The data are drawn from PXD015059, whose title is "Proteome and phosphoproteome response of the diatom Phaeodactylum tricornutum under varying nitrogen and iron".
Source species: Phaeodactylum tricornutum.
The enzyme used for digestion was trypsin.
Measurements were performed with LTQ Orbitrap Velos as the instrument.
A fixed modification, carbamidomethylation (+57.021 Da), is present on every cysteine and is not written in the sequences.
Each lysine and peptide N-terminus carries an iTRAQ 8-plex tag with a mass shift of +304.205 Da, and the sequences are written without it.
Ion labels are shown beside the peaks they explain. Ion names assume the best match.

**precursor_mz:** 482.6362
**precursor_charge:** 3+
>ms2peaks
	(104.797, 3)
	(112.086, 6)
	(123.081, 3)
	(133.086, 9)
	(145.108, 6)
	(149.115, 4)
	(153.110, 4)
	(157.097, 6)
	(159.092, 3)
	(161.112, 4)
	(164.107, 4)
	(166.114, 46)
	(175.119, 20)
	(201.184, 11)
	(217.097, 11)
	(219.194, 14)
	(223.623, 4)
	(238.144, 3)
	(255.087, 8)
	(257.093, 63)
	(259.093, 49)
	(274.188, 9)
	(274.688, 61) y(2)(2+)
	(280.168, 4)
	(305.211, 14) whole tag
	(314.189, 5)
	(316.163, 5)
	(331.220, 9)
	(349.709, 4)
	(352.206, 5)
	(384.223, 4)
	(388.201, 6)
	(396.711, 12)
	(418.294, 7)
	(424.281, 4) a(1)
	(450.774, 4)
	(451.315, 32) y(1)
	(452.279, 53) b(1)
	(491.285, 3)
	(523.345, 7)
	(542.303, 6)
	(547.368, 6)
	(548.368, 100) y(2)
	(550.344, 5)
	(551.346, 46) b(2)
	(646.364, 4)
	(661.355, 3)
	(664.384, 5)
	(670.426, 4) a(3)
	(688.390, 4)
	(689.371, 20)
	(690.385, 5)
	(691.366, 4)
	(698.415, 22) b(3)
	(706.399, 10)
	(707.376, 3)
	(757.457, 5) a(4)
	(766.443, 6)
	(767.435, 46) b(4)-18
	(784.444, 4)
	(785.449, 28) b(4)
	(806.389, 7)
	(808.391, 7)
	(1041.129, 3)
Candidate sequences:
#1 FVFSIPK: secure, 99%
PTMs: only the fixed ones
Formula: C57[13C]14H112N14[15N]2O15
Calculated mass: 1444.8903 Da
Precursor error: -2.5 ppm
From protein: Eukaryotic translation initiation factor 4E (PTTT1_LOCUS26064, A0A8J9TNH2)
Location: 78-84
Taxon: Phaeodactylum tricornutum
Precursor neutral mass: 1444.887 Da
Order taken from the database: none